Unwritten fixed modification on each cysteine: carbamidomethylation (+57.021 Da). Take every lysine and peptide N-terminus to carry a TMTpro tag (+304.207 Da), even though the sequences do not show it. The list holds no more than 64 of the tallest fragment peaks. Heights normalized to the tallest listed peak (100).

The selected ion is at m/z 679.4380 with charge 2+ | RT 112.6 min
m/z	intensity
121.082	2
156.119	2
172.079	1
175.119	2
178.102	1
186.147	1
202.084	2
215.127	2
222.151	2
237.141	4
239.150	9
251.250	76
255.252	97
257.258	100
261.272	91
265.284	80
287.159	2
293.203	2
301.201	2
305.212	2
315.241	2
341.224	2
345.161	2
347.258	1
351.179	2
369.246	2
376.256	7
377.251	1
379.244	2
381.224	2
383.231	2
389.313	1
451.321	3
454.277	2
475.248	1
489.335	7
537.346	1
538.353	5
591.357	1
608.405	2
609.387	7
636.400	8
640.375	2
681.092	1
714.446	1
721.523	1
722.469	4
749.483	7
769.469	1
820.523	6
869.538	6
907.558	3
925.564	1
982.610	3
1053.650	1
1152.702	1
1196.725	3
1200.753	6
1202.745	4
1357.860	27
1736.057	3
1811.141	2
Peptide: ALFLASK (highly likely, 85%)
Molecular formula: C52[13C]14H110N10[15N]4O15 | Mass error: -0.9 ppm | Explained intensity: 16% | Bonds covered: 6 of 6 | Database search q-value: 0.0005 | Residues whose order the peaks leave open: none
Annotated peaks: {"prec": 1357.860, "b3": 636.400, "b4": 749.483, "b1": 376.256, "b2": 489.335, "y3": 609.387, "b5": 820.523, "y5": 869.538, "y2": 538.353, "y4": 722.469, "y6": 982.610, "y1": 451.321, "b6": 907.558, "a3": 608.405, "intact tag": 305.212}

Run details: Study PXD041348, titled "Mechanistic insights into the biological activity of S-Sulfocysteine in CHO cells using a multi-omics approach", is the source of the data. The sample originates from Cricetulus griseus. The sample: run type: fraction series; strain: CHO-K1 GS; material: cells; extract: tryptic peptides, high pH reversed-phase fraction; fraction: fraction 4. The enzyme used for digestion was trypsin. What were the spectra measured on? timsTOF Pro.